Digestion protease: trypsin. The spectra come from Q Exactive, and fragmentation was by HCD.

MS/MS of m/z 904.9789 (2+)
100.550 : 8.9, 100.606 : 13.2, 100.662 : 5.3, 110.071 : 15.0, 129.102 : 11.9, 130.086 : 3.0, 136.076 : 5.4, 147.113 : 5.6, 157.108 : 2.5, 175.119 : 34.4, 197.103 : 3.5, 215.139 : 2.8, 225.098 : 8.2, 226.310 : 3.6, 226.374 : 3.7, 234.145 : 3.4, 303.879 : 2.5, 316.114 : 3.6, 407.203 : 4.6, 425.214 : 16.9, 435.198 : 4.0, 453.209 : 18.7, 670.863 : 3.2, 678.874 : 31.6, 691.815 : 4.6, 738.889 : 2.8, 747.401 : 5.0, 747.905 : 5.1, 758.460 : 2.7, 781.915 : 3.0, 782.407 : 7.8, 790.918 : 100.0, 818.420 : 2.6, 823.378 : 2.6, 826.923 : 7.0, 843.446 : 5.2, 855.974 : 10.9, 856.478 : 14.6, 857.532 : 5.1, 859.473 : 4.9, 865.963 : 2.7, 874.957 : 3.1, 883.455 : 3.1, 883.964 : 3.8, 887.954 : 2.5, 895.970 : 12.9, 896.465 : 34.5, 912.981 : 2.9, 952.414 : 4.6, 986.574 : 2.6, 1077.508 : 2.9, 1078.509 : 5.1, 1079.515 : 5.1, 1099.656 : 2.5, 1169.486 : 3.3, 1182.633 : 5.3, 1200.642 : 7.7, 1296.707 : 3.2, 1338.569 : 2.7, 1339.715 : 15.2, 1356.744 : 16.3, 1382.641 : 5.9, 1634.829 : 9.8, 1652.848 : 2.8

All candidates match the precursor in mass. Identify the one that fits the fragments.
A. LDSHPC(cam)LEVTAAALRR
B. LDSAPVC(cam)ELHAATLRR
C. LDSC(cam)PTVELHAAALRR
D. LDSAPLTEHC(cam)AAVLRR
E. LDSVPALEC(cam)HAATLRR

Candidate A.

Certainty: 0.99
Identified fragments:
y1: 175.119
y7: 758.460
y8: 857.532
y9: 986.574
y10: 1099.656
y12: 1356.744
y12^2+: 678.874
y13^2+: 747.401
y14^2+: 790.918
b4: 453.209
b7: 823.378
b8: 952.414
b15: 1634.829
y1-H2O: 157.108
y12-NH3: 1339.715
y13-NH3^2+: 738.889
y14-H2O^2+: 781.915
y14-NH3^2+: 782.407
b4-H2O: 435.198
a4: 425.214
precursor-H2O^2+: 895.970
precursor-NH3^2+: 896.465
internal-SH-CO: 197.103
internal-SH: 225.098
immonium H: 110.071
y13^2+ 13C: 747.905